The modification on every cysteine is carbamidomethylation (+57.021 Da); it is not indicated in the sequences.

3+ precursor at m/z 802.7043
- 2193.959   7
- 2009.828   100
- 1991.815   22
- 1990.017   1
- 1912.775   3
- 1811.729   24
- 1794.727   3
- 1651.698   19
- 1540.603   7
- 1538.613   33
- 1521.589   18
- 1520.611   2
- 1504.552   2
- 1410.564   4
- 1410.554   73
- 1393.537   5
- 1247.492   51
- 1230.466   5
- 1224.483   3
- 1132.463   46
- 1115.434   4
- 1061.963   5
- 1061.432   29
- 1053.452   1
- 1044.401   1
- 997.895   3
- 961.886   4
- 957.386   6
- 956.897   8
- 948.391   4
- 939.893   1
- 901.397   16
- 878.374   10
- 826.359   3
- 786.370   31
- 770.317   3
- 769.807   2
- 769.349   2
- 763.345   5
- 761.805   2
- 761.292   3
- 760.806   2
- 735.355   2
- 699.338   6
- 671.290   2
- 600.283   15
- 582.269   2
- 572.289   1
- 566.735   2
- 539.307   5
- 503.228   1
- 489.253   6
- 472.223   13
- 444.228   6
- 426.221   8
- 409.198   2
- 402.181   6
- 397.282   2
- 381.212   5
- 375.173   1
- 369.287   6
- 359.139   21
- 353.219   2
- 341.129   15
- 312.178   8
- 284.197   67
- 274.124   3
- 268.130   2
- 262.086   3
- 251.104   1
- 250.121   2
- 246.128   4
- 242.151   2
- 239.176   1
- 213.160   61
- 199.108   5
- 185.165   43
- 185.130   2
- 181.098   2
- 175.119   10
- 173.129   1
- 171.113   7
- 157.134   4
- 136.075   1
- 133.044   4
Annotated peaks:
2009.828 y_16
1410.554 y_11
284.197 b_3
213.160 b_2
1247.492 y_10
1132.463 y_9
185.165 a_2
1538.613 y_12
786.370 y_6
1061.432 y_8
1811.729 y_14
1991.815 y_16-H2O
359.139 internal-PTC
1651.698 y_13
1521.589 y_12-NH3
901.397 y_7
341.129 internal-PTC-H2O
600.283 internal-PTCLQ
472.223 internal-LPTC
175.119 y_1
956.897 y_15 2+
312.178 y_2
426.221 y_3
2193.959 y_18
171.113 internal-VA
402.181 internal-CLQ
369.287 a_4
699.338 y_5
539.307 y_4
1393.537 y_11-NH3
1061.963 y_17 2+
763.345 internal-PTCLQY
1230.466 y_10-NH3
199.108 internal-PT
246.128 internal-CL-CO
157.134 internal-AL-CO
133.044 imm. C(cam)
1115.434 y_9-NH3
761.292 y_12-NH3 2+
274.124 internal-CL
826.359 y_13 2+
1912.775 y_15
262.086 internal-TC
1520.611 y_12-H2O
769.349 y_6-NH3
181.098 internal-PT-H2O
397.282 b_4
769.807 y_12 2+
760.806 y_12-H2O 2+
242.151 internal-LQ
566.735 y_9 2+
185.130 internal-AL
409.198 y_3-NH3
375.173 internal-TCL
1044.401 y_8-NH3
1053.452 y_17-NH3 2+
503.228 internal-TCLQ
136.075 imm. Y
Peptide candidates:
1) IVALPTCLQYDACDSCLNHR [99%]
Modifications: only the fixed ones | Monoisotopic mass: 2405.0926 Da | Share of listed intensity explained: 91% | Cleavages seen: 18 of 19 | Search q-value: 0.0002 | Protein match: Plexin domain-containing protein 2 (LOC113503654, A0A7E5WMB2) | Taxon: Trichoplusia ni | Precursor neutral mass: 2405.091 Da

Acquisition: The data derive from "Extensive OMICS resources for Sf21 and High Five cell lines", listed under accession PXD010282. The study covers Spodoptera frugiperda and Trichoplusia ni. The sample: strain: High Five; material: cells; extract: tryptic peptides, high pH reversed-phase prefractionated; method: MaxQuant Andromeda peak list, HCD FTMS. Digested with trypsin. Fragment peaks have been charge-reduced to 1+ wherever their charge could be determined.